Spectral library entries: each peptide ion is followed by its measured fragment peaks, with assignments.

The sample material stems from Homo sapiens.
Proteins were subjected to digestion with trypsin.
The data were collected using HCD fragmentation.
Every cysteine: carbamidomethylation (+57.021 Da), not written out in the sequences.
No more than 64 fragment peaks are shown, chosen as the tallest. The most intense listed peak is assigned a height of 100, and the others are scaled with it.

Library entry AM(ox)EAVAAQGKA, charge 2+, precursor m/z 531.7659
138.05,100%
844.45,46% = y9
219.08,44% = b2
129.10,40%
202.05,36%
545.30,33% = y6
715.41,32% = y8
644.37,30% = y7
348.12,28% = b3
155.08,19% = b2-CH4SO
275.17,19% = y3
186.12,18% = int(GK)
499.77,17% = precursor-CH4SO^2+
419.16,16% = b4
474.27,15% = y5
403.23,11% = y4
218.15,10% = y2
277.08,10% = int(M(ox)E)
284.13,9% = b3-CH4SO
110.07,9%
826.45,9% = y9-H2O
355.16,8% = b4-CH4SO
127.09,8%
147.11,7%
271.14,7% = int(AAQ)
386.20,6% = y4-NH3
385.22,6% = y4-H2O
353.18,5%
101.07,5% = imm. Q
296.17,5%
464.25,5% = y10-CH4SO^2+
314.18,5% = int(QGK)
130.09,5%
249.09,4% = int(M(ox)E-CO)
518.23,4% = b5
200.10,4% = int(AQ)
454.23,4% = b5-CH4SO
496.25,4% = y10^2+
328.16,4% = int(AAQG)
570.29,4%
442.23,4%
596.30,4% = b7-CH4SO
330.11,4% = b3-H2O
370.21,3% = int(VAAQ)
171.11,3% = int(AV)
297.15,3%
724.36,3% = b8-CH4SO
300.16,3% = int(EAV)
201.09,3% = int(EA)
371.19,3% = int(EAVA)
499.24,3%
376.12,3%
368.19,3%
627.32,3%
525.27,3% = b6-CH4SO
424.22,3%
441.25,3%
187.14,3%
589.26,3% = b6
282.15,3% = int(EAV-H2O)
391.16,3% = a4
456.26,3%
715.29,3%
173.09,3% = int(EA-CO)
Probability: 0.99

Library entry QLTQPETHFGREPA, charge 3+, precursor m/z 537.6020
570.77,100% = y10^2+
676.34,46% = y6
531.60,41% = precursor-H2O^3+
110.07,35% = imm. H
626.29,29% = y11-NH3^2+
529.27,26% = y5
197.13,23%
214.15,23% = a2
196.14,21%
1140.54,21% = y10
230.11,21% = int(TQ)
457.73,19% = y8^2+
187.11,19% = y2
119.08,17%
407.20,15% = y7^2+
813.40,15% = y7
101.07,15% = a1
210.02,14%
914.45,13% = y8
227.10,13% = int(PE)
325.19,13% = b3-H2O
453.24,13% = b4-H2O
625.80,12% = y11-H2O^2+
561.77,12% = b10-NH3^2+
685.33,11% = y12^2+
224.14,10% = b2-H2O
326.17,10% = b3-NH3
525.93,10%
129.10,9%
225.12,9% = b2-NH3
136.08,9%
525.59,8%
328.15,7% = int(PET)
147.11,7%
431.19,7%
239.11,7% = int(TH)
242.15,7% = b2
199.11,6% = int(PE-CO)
212.10,6% = int(TQ-H2O)
436.22,6%
308.16,6%
120.08,6% = imm. F
679.34,6% = b6-H2O
954.44,5%
195.07,5%
417.54,5%
178.05,5%
447.27,5%
522.24,5% = y9^2+
129.07,5%
343.20,5% = b3
780.39,4% = b7-H2O
445.23,4%
520.24,4%
526.26,4%
243.13,4%
513.24,4% = y9-H2O^2+
544.24,4%
658.80,4%
552.76,4%
469.56,4%
1043.48,4% = y9
169.13,4%
762.37,4%
Probability: 0.99

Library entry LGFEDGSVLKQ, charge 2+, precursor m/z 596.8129
120.08,100% = imm. F
129.10,62%
275.17,36% = y2
147.08,31% = y1
1079.53,30% = y10
746.40,26% = y7
136.08,23%
875.44,22% = y8
110.07,19%
215.14,18%
130.05,18% = y1-NH3
171.11,18% = b2
631.38,18% = y6
242.19,18% = int(LK)
147.11,16%
388.25,16% = y3
277.12,14% = int(FE)
249.12,13% = int(FE-CO)
177.10,11% = int(GF-CO)
318.18,11% = b3
229.15,10%
143.12,10% = a2
101.07,9% = imm. Q
357.07,9%
102.06,9% = imm. E
1022.52,8% = y9
226.12,7% = int(GSV-H2O)
857.43,7% = y8-H2O
130.09,7%
187.14,7%
205.10,7% = int(GF)
243.13,7%
201.12,7%
979.48,7%
361.19,6%
244.13,6% = int(GSV)
197.13,6%
359.16,6% = int(DGSV)
670.82,6%
588.36,6%
392.14,6% = int(FED)
150.06,5%
185.16,5%
173.09,5%
263.14,5%
341.15,5%
356.07,5%
472.24,5%
132.10,5%
787.36,5% = b8-H2O
227.10,5%
183.15,5%
247.11,5%
497.25,5%
258.14,4% = y2-NH3
173.13,4%
201.09,4%
1063.56,4%
1061.51,4%
357.21,4% = int(GSVL)
470.19,4%
601.28,4%
334.14,4% = int(GFE)
273.16,4%
Probability: 0.99

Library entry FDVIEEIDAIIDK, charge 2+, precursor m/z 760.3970
263.10,100% = b2
362.17,73% = b3
1045.54,71% = y9
1158.62,41% = y10
120.08,38% = imm. F
916.50,33% = y8
375.22,28% = y3
235.11,23% = a2
787.46,21% = y7
559.34,21% = y5
262.14,20% = y2
185.16,20% = int(VI-CO)
674.37,19% = y6
671.32,19%
558.24,19%
488.31,12% = y4
147.11,11% = y1
300.15,11% = int(IDA)
334.18,10% = a3
243.13,10% = int(IE)
372.18,9% = int(IEE)
217.10,9%
1027.53,9% = y9-H2O
1257.69,9% = y11
213.16,8% = int(VI)
413.24,8% = int(IDAI)
429.20,8% = int(EIDA)
784.41,8%
542.28,8%
244.16,7%
540.23,7%
447.26,7% = a4
129.10,6% = y1-H2O
215.14,5% = int(IE-CO)
469.19,5%
130.09,5% = y1-NH3
110.07,5%
316.17,4%
116.17,4%
475.25,4% = b4
392.14,4%
1372.72,4% = y12
653.31,4%
328.19,4% = int(DVI)
215.10,4% = int(DV)
411.19,4%
429.25,4%
259.09,4% = int(EE)
477.27,4%
643.33,4%
445.15,4%
898.49,4% = y8-H2O
487.20,4% = int(EEID)
491.21,3%
770.39,3%
229.12,3% = int(ID)
342.20,3% = int(VIE)
136.08,3%
946.55,3%
604.29,3% = b5
733.34,3% = b6
187.11,3% = int(DV-CO)
191.12,3%
128.74,3%
Probability: 0.99